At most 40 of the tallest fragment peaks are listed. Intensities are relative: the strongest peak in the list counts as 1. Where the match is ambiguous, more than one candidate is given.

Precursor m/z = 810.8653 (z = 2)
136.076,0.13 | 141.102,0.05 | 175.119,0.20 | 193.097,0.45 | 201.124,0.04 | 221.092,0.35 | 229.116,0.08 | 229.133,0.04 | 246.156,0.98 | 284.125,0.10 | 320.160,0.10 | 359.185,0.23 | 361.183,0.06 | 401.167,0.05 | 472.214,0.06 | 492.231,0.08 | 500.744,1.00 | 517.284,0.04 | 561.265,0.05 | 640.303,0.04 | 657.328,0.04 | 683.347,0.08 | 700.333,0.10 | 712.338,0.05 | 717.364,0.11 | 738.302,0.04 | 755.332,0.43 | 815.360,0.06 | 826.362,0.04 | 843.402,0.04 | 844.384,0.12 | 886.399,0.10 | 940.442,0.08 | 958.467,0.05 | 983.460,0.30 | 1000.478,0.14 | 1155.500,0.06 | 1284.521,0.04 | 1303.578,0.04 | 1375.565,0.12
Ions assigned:
175.119 → y1 +R
246.156 → y2 +A
361.183 → y3 +D
517.284 → y4 +R
717.364 → y6 +AE
1000.478 → y9 +PAD
500.744 → y9(2+)
221.092 → b2 +GY
320.160 → b3 +V
1375.565 → b13
700.333 → y6-NH3
815.360 → y7-NH3
886.399 → y8-NH3
983.460 → y9-NH3
492.231 → y9-NH3(2+)
1155.500 → y11-NH3
193.097 → a2
201.124 → int(VE-CO)
229.116 → int(VE)
284.125 → int(DPA)
401.167 → int(VEGD)
472.214 → int(DAER)
640.303 → int(PADAER)
136.076 → Imm-Y
Top hit: GYVEGDPADAERDAR
Estimated confidence: almost certain
Modified residues: none
Chemical formula: C66H101N21O27
Theoretical neutral mass: 1619.7176 Da
Error: -0.9 ppm
Matched intensity: 77%
Backbone bonds with an ion: 8 of 14
Neutral mass: 1619.716 Da
Specificity: one end was not made by the enzyme

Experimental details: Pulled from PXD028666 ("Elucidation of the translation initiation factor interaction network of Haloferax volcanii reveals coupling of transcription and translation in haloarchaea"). Species of origin: Haloferax volcanii. The study maps the protein-protein interaction network of archaeal translation initiation factors and RNA polymerase subunits in Haloferax volcanii. N-terminally His6-tagged baits were overproduced in deletion or wild-type strains, affinity isolated under high salt, and co-isolated proteins identified by LC-MS/MS, with DHFR-overproducing and empty-vector strains as negative controls, in three biological replicates. Sample conditions: material: cytoplasmic extract, nickel affinity eluate; extract: His6-tag co-affinity isolation, tryptic digest. The protein sample was treated with trypsin for digestion. Fragmentation by HCD; spectra measured on LTQ Orbitrap Velos.